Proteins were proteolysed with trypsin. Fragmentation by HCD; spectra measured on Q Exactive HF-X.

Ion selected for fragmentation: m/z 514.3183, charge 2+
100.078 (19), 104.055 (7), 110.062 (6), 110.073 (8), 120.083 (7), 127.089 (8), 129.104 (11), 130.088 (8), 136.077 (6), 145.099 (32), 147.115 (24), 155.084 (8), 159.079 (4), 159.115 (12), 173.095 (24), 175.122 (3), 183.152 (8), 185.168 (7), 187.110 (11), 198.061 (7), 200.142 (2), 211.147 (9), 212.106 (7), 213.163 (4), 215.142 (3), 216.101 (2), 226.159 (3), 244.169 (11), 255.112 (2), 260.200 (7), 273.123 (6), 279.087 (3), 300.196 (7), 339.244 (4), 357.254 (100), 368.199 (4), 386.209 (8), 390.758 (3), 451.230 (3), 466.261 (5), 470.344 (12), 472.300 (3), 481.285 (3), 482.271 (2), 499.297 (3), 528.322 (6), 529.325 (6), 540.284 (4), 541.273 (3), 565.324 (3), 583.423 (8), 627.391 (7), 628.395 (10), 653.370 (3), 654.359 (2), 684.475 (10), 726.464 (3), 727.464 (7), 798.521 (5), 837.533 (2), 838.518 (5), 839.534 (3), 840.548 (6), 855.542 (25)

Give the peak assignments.
129.10 (y1-H2O); 130.09 (y1-NH3); 145.10 (a2); 147.12 (y1); 155.08 (b2-H2O); 159.08 (int TG); 173.10 (b2); 183.15 (int IP-CO); 211.15 (int IP); 212.11 (b3-H2O); 215.14 (int TL); 216.10 (int NT); 255.11 (int TGN-H2O); 260.20 (y2); 273.12 (int TGN); 339.24 (y3-H2O); 357.25 (y3); 386.21 (int GNTL); 390.76 (y7-H2O 2+); 470.34 (y4); 540.28 (b6-H2O); 541.27 (b6-NH3); 583.42 (y5); 653.37 (b7-H2O); 654.36 (b7-NH3); 684.48 (y6); 798.52 (y7); 837.53 (y8-H2O); 838.52 (y8-NH3); 855.54 (y8)

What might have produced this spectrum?
- ATGNTLIPLK: 99%
Probably co-isolated: SVIVVGPNLK (2+), giving 187.11 (b2); 300.20 (b3); 528.32 (y5); 627.39 (y6); 726.46 (y7)